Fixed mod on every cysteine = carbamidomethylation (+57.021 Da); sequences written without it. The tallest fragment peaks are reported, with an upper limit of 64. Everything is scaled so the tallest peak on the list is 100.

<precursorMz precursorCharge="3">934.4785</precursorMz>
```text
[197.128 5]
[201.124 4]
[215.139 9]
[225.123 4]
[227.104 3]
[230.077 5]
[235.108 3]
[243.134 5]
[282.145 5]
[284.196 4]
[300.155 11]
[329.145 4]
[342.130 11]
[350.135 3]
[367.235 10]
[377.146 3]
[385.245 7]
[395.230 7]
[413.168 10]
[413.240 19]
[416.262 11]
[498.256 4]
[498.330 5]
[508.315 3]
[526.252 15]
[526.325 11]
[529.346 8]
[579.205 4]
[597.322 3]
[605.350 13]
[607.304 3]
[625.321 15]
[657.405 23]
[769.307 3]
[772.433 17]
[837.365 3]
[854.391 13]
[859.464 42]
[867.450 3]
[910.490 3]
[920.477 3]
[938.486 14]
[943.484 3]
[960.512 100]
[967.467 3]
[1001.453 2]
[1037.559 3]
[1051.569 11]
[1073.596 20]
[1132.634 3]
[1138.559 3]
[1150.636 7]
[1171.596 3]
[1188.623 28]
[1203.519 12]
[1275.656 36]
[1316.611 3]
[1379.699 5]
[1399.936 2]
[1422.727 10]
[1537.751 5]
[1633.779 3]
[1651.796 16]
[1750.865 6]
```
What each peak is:
416.262,y3 +LQR
529.346,y4 +L
657.405,y5 +Q
772.433,y6 +D
859.464,y7 +S
960.512,y8 +T
1073.596,y9 +I
1188.623,y10 +D
1275.656,y11 +S
1422.727,y12 +F
1537.751,y13 +D
1651.796,y14 +N
1750.865,y15 +V
1138.559,y20++
243.134,b2 +EI
300.155,b3 +G
413.240,b4 +L
526.325,b5 +L
867.450,b8 +PED
938.486,b9 +A
1051.569,b10 +L
1150.636,b11 +V
1379.699,b13 +ND
943.484,y8-NH3
1171.596,y10-NH3
1633.779,y14-H2O
225.123,b2-H2O
282.145,b3-H2O
395.230,b4-H2O
508.315,b5-H2O
920.477,b9-H2O
1132.634,b11-H2O
215.139,a2
385.245,a4
498.330,a5
910.490,a9
227.104,PE internal
230.077,ND internal
235.108,FS internal
284.196,IGL internal
329.145,VND internal
342.130,PED internal
350.135,DFS internal
377.146,NDF internal
413.168,PEDA internal
526.252,PEDAL internal
625.321,PEDALV internal
Ranking:
- EIGLLPEDALVNDFSDITSDQLLQR, 99%
PTMs: none
Calculated mass: 2800.4131 Da
Precursor error: +0.2 ppm
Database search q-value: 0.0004
Taxon: Saccharomyces cerevisiae
Observed mass: 2800.414 Da
Order not shown by the fragments: E1-I2, P6-D8, L23-R25

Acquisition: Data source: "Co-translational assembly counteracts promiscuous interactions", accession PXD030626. Origin (species): Saccharomyces cerevisiae. Sample details: material: affinity pull-down eluate. Proteins were cut into peptides with trypsin. The experiment used Orbitrap Fusion Lumos as its mass spectrometer. Note that fragments of known charge are reported as if singly charged.